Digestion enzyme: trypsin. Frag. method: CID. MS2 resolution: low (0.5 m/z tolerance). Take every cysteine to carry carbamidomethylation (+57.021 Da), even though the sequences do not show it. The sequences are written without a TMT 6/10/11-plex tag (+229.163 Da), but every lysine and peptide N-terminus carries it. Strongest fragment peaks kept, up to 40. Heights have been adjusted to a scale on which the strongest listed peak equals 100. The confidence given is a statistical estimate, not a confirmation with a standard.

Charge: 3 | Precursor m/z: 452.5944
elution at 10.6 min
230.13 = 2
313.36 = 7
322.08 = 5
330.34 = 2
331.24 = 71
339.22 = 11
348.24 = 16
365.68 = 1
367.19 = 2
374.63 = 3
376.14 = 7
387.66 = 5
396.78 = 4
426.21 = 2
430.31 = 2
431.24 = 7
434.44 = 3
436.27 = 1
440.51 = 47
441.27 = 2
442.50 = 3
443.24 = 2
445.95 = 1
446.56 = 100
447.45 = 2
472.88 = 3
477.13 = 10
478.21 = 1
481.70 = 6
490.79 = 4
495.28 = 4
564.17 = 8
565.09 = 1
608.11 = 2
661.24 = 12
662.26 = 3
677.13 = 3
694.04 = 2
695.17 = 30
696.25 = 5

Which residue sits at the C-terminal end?
The residue is lysine (K).

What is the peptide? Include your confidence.
HSPGSPSTK (0.99)

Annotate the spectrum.
446.56  p-H2O+++
331.24  y4++
440.51  b7++
695.17  b5
348.24  b5++
661.24  y4
339.22  b5-H2O++ or a1
477.13  y2
564.17  y3
376.14  y1
696.25  b5 iso1
396.78  b6++
495.28  y8++
490.79  b8++
374.63  y5++
662.26  y4 iso1
367.19  b1
478.21  y2 iso1
565.09  y3 iso1